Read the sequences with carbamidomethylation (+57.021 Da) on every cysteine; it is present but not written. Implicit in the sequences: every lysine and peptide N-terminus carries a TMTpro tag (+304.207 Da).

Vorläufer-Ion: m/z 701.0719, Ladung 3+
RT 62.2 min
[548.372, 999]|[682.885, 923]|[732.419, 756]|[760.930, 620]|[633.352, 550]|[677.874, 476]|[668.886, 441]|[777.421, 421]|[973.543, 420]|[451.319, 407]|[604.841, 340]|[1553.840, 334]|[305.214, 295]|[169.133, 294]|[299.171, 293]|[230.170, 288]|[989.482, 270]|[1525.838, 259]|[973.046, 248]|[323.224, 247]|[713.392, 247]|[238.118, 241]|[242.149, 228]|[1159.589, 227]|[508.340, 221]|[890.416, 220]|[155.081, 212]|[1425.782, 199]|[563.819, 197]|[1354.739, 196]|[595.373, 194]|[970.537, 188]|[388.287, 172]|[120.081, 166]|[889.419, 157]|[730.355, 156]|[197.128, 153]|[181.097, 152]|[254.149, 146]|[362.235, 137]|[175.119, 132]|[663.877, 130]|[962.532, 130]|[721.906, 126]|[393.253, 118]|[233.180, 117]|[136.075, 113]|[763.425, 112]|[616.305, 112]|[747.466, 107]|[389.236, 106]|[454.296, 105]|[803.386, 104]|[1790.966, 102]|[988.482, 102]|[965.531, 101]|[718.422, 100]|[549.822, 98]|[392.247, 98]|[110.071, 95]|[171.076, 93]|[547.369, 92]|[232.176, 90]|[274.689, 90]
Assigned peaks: 451.32 -> y(1) +K; 548.37 -> y(2) +P; 274.69 -> y(2) 2+; 747.47 -> y(4) +AQ; 362.24 -> b(1) +G; 563.82 -> b(7) 2+; 1354.74 -> b(9) +VE; 677.87 -> b(9) 2+; 1425.78 -> b(10) +A; 713.39 -> b(10) 2+; 1553.84 -> b(11) +Q; 777.42 -> b(11) 2+; 962.53 -> b(6)-NH3; 604.84 -> b(8)-NH3 2+; 1525.84 -> a(11); 120.08 -> Imm-F; 136.08 -> Imm-Y; 305.21 -> whole tag
Matches:
- GLRQGYFVEAQPK [0.99]
PTMs: only the fixed ones | Bond coverage: 6 of 12 | Protein's organism: Homo sapiens | Precursor neutral mass: 2100.194 Da

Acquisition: Sample origin: Homo sapiens. The protein sample was treated with trypsin for digestion. Spectra were acquired by HCD fragmentation; the instrument was Orbitrap Exploris 480.